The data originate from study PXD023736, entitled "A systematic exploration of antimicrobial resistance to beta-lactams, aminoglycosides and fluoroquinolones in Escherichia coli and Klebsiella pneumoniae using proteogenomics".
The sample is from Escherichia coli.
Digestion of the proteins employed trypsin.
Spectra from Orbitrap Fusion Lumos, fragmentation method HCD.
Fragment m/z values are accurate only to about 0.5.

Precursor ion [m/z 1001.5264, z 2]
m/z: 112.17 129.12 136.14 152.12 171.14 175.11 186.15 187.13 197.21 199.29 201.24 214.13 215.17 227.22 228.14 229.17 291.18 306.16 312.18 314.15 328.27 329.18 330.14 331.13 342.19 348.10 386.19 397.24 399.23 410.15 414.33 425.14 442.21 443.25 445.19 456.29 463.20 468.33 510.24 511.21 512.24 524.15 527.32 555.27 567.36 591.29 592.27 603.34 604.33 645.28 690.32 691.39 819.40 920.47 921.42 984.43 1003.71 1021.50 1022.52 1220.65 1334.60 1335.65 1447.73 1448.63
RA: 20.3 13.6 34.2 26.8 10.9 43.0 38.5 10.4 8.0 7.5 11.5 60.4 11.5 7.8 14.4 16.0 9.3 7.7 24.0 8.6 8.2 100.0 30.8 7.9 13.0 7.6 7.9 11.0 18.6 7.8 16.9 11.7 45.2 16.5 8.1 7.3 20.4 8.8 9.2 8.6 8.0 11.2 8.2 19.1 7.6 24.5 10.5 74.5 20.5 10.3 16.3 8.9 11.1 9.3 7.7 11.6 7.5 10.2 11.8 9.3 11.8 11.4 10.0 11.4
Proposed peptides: {"NVDIILNAQTTEVKGDGSK": "very strong"}
Error: +0.2 ppm | Share of listed intensity explained: 47% | Bond coverage: 13 of 18 | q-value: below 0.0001 | Neutral mass: 2001.038 Da | Order not shown by the fragments: N1-V2, A8-Q9, G15-D16, G17-K19
Fragment ions:
* 129.12 = y1-H2O
* 186.15 = a2
* 197.21 = b2-NH3
* 214.13 = b2
* 291.18 = y3
* 312.18 = b3-NH3
* 329.18 = b3
* 425.14 = b4-NH3
* 442.21 = b4
* 443.25 = b4 M+1
* 445.19 = y5-H2O
* 463.20 = y5
* 527.32 = a5
* 555.27 = b5
* 591.29 = y6
* 592.27 = y6 M+1
* 690.32 = y7
* 691.39 = y7 M+1
* 819.40 = y8
* 920.47 = y9
* 1021.50 = y10
* 1220.65 = y12
* 1334.60 = y13
* 1335.65 = y13 M+1
* 1447.73 = y14